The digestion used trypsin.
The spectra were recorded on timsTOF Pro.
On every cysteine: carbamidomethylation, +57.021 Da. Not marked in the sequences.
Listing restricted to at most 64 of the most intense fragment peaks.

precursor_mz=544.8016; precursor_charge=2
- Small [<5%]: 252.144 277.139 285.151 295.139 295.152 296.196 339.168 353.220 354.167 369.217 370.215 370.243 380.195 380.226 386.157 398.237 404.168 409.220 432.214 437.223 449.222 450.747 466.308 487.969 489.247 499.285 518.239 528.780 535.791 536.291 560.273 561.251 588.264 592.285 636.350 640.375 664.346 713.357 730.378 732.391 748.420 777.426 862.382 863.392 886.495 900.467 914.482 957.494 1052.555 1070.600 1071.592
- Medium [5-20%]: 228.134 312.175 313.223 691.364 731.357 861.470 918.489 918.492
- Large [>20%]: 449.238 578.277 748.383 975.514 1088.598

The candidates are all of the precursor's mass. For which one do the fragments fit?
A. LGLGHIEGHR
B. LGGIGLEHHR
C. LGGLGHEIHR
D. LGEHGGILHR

B fits best.

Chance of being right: 99%
Fragment assignments: 312.175 y2; 449.238 y3; 578.277 y4; 691.364 y5; 748.383 y6; 861.470 y7; 918.489 y8; 975.514 y9; 228.134 b3; 398.237 b5; 640.375 b7; 777.426 b8; 914.482 b9; 295.152 y2-NH3; 432.214 y3-NH3; 560.273 y4-H2O; 561.251 y4-NH3; 730.378 y6-H2O; 731.357 y6-NH3; 450.747 y8-H2O^2+; 957.494 y9-H2O; 380.226 b5-H2O; 370.243 a5; 886.495 a9; 535.791 precursor-H2O^2+; 536.291 precursor-NH3^2+; 1088.598 precursor; 380.195 internal LEH; 386.157 internal EHH-H2O; 404.168 internal EHH